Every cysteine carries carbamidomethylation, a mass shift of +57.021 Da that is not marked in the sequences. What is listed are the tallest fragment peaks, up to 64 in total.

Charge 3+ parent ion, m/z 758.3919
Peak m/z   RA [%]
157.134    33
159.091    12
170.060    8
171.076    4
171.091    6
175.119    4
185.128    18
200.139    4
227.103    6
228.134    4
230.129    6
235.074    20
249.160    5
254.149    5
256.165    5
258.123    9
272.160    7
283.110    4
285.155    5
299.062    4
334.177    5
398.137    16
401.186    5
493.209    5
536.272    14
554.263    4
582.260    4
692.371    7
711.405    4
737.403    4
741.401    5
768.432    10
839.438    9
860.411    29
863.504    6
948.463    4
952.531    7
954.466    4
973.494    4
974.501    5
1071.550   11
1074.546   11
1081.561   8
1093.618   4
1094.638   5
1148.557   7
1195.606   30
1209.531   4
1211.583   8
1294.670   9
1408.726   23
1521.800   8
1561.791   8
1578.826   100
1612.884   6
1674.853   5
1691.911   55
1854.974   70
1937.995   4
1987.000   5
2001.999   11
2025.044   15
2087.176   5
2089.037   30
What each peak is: y4 at 536.272, y5 at 692.371, y6 at 839.438, y7 at 952.531, y8 at 1081.561, y9 at 1195.606, y10 at 1294.670, y11 at 1408.726, y12 at 1521.800, y13 at 1578.826, y14 at 1691.911, y15 at 1854.974, y16 at 2001.999, y17 at 2089.037, b2 at 185.128, b3 at 272.160, b5 at 582.260, y13-NH3 at 1561.791, y17-CH4SO at 2025.044, b3-H2O at 254.149, b4-H2O at 401.186, a2 at 157.134, a5 at 554.263, int LN-CO at 200.139, int LN at 228.134, int SM(ox) at 235.074, int GLN at 285.155, int YLG at 334.177, int SM(ox)Y at 398.137
Proposed sequence: ALSM(ox)YLGLNVNEIFRPYEK
P(correct): 0.99
Calculated monoisotopic mass: 2272.1562 Da; Precursor mass error: -1.0 ppm; Intensity explained: 70%; Bonds covered: 14 of 18; Protein match: MATH domain-containing protein (At3g20370, A0A384KW99); Organism: Arabidopsis thaliana; Observed mass: 2272.154 Da; Order taken from the database: A1-L2, P16-K19

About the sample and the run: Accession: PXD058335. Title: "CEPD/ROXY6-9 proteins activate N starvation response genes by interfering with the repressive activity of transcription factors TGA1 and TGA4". The sample originates from Arabidopsis thaliana. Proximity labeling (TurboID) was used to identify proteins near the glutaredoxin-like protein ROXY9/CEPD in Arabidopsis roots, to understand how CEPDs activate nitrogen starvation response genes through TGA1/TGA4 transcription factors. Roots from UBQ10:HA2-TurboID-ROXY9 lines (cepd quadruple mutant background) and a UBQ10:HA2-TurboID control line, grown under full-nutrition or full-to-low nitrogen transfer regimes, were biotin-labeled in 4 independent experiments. Sample conditions: strain: Col-0; material: root; treatment: biotin 150 µM, 1 h; extract: streptavidin pull-down of biotinylated proteins. The protease here was trypsin. What were the spectra measured on? Q Exactive HF. Fragments with a clear isotope pattern were recalculated as singly charged ions.